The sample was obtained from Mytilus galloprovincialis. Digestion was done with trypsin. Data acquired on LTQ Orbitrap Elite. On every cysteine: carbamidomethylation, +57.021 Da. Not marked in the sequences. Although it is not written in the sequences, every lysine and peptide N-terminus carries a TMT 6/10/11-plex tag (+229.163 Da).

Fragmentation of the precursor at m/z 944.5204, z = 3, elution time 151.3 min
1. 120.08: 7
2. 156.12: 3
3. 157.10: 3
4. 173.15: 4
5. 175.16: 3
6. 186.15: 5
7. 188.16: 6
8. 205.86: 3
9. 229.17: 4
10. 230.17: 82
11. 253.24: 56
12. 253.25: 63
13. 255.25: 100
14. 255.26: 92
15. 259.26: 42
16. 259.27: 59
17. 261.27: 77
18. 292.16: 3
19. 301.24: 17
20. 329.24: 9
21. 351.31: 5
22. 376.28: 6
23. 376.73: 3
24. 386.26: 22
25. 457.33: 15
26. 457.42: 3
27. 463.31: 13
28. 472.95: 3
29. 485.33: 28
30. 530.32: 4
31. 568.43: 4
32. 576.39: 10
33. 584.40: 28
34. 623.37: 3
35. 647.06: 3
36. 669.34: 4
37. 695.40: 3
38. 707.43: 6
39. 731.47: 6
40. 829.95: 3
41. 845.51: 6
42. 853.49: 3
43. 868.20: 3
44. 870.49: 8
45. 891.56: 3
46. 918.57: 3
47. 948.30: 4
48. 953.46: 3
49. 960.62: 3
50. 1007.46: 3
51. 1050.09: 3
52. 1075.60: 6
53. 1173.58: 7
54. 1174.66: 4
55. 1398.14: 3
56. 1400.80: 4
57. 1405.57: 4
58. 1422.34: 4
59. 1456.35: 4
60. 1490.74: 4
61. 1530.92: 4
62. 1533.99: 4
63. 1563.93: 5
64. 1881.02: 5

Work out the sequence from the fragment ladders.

Precursor at m/z 944.5204 and 3+, hence neutral mass 2830.539 Da.

Starting from water plus a proton (19.018), the y series reads from the C-terminus:
y1 376.28: +357.26 = K(+229.16)
y2 463.31: +87.03 = S
y3 576.39: +113.08 = L/I
y4 707.43: +131.04 = M
y5 870.49: +163.06 = Y
MH+ minus the last y ion: 1961.06 = an unread stretch

Start at 1.007 (a proton) and follow the b series from the N-terminus:
b1 329.24: +328.23 = V with the terminal +229.16
b2 386.26: +57.02 = G
b3 485.33: +99.07 = V
b4 584.40: +99.07 = V
b5 731.47: +147.07 = F
b6 845.51: +114.04 = N
b8 1075.60: +230.09 = maybe E + T, or M + V; order not shown
b9 1174.66: +99.06 = V

Between the cleavages of b 1174.66 and y 870.49, by the precursor mass: 787.40 = an unread stretch

Partial sequence: VGVVFN<gap 230.09>V<gap 787.40>YMLSK. Mass does not tell L from I, so L stands for either.

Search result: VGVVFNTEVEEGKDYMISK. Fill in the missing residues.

230.09 Da is TE, whose residues add up to 230.090.
787.40 Da is EEGK[TMT6plex]D, whose residues add up to 787.391.
Calculated mass 2830.540 Da; observed 2830.539 Da.

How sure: 0.99
Peak labels: [(376.28, "y1"), (463.31, "y2"), (576.39, "y3"), (707.43, "y4"), (870.49, "y5"), (329.24, "b1"), (386.26, "b2"), (485.33, "b3"), (584.40, "b4"), (731.47, "b5"), (845.51, "b6"), (1075.60, "b8"), (1174.66, "b9"), (301.24, "a1"), (457.33, "a3"), (530.32, "int. GKD"), (120.08, "immonium F"), (230.17, "whole tag")]